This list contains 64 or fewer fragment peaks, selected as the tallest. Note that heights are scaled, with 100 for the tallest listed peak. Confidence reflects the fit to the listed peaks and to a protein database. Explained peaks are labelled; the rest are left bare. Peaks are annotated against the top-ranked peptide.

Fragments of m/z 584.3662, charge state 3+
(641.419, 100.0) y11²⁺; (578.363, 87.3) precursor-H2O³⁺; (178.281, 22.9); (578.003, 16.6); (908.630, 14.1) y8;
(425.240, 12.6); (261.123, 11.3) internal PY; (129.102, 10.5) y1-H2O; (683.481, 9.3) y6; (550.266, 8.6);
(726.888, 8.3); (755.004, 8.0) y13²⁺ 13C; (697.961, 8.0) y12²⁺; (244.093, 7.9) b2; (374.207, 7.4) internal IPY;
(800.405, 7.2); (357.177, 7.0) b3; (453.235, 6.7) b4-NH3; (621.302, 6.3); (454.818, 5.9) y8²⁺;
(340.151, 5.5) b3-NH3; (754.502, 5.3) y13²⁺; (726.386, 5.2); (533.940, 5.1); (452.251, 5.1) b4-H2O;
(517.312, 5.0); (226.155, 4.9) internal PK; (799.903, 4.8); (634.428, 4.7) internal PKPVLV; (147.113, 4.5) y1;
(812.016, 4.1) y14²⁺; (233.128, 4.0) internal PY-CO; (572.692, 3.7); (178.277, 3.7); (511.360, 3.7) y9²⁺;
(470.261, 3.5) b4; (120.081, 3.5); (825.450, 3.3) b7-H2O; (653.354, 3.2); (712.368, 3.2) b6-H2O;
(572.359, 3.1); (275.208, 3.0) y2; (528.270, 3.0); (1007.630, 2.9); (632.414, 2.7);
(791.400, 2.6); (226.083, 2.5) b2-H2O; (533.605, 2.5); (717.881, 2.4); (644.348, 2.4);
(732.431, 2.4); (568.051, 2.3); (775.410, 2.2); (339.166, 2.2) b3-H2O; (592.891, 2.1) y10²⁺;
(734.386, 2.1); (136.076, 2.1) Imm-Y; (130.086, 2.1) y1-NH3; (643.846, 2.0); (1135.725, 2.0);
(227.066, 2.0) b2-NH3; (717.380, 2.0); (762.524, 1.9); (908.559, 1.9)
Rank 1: QDLIPYLPKPVLVKK, high, 99%
Mods: none
Mass error: +0.6 ppm
Share of listed intensity explained: 69%
From protein: Probable glycine dehydrogenase (decarboxylating) subunit 2 (gcvPB, P54377)
Taxon: Bacillus subtilis
Measured neutral mass: 1750.077 Da
Residues whose order the peaks leave open: P8-K9, P10-V13

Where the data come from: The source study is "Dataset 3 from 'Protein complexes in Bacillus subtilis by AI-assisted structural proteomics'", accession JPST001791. Organism(s): Bacillus subtilis subsp. subtilis str. 168. Sample conditions: strain: 168; material: cells, soluble proteome; treatment: in-cell crosslinking with DSSO; extract: crosslinked peptides enriched by cation exchange and size exclusion chromatography. Proteolytic enzyme: trypsin. Analysis was carried out on Orbitrap Fusion Lumos.